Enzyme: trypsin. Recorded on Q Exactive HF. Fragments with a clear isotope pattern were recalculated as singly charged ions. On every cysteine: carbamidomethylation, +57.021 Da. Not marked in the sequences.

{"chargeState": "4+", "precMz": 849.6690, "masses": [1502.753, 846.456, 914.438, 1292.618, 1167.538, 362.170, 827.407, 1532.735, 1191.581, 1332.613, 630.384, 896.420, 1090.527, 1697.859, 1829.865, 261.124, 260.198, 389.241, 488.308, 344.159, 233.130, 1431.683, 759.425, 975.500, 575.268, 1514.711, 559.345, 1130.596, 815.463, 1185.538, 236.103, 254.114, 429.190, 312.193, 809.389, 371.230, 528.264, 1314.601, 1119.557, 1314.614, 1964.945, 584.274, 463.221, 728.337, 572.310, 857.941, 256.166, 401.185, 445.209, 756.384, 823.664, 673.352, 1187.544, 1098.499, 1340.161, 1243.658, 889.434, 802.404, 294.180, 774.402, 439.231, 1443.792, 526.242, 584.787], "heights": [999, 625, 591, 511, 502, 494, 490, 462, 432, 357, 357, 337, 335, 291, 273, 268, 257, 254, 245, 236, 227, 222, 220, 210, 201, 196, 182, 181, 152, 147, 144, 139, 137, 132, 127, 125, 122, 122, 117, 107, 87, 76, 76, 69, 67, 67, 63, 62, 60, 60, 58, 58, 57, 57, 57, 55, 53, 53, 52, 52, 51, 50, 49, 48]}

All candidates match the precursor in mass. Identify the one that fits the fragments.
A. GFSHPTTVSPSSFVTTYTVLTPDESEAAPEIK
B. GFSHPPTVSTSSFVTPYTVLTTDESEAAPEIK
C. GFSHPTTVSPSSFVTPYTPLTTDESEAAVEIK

C.

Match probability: 99%
What each peak is: int(PY-CO) at 233.130, y2 at 260.198, int(PY) at 261.124, int(TPL-H2O) at 294.180, int(TPL) at 312.193, int(TPY-H2O) at 344.159, int(TPY) at 362.170, y3-H2O at 371.230, y3 at 389.241, b4 at 429.190, int(TPYT) at 463.221, y4 at 488.308, b5 at 526.242, int(PLTTD) at 528.264, y5 at 559.345, int(PYTPL) at 572.310, b12-H2O++ at 584.274, y6 at 630.384, int(PYTPLT) at 673.352, b7 at 728.337, y7 at 759.425, y15++ at 802.404, b8-H2O at 809.389, b8 at 827.407, y8 at 846.456, b9-H2O at 896.420, b9 at 914.438, y9 at 975.500, y10 at 1090.527, b12-H2O at 1167.538, b12 at 1185.538, y11 at 1191.581, y12 at 1292.618, b13-H2O at 1314.614, b13 at 1332.613, b14 at 1431.683, y14 at 1502.753, b15-H2O at 1514.711, b15 at 1532.735, y18 at 1964.945